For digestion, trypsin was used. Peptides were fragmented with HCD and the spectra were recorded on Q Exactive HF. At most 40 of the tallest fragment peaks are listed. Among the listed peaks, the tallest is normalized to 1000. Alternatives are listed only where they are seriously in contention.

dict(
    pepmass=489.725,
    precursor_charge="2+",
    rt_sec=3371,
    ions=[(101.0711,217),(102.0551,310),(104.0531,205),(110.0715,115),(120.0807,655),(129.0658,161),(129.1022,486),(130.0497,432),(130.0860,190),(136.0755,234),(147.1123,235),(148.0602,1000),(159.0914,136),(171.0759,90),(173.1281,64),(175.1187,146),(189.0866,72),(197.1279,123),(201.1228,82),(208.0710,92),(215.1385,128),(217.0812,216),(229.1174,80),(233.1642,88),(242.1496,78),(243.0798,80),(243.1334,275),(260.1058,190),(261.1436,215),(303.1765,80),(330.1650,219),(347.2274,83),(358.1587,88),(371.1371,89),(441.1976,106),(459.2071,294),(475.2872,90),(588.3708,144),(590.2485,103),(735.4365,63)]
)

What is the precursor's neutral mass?
Using (m/z − 1.00728) × 2, the mass is 977.435 Da.

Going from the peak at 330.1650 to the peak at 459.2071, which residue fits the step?
The gap equals 129.0421 and corresponds to glutamate (E), which has a residue mass of 129.0426.

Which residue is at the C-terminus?
Glutamate [E].

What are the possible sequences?
1. TDLEMQIE (almost certain, 99%)

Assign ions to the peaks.
m/z 148.0602: y1
m/z 261.1436: y2
m/z 217.0812: b2
m/z 330.1650: b3
m/z 459.2071: b4
m/z 590.2485: b5
m/z 130.0497: y1-18
m/z 243.1334: y2-18
m/z 441.1976: b4-18
m/z 189.0866: a2
m/z 201.1228: internal-DL-28
m/z 229.1174: internal-DL
m/z 242.1496: internal-QI
m/z 260.1058: internal-MQ
m/z 358.1587: internal-DLE
m/z 101.0711: imm(Q)
m/z 102.0551: imm(E)
m/z 104.0531: imm(M)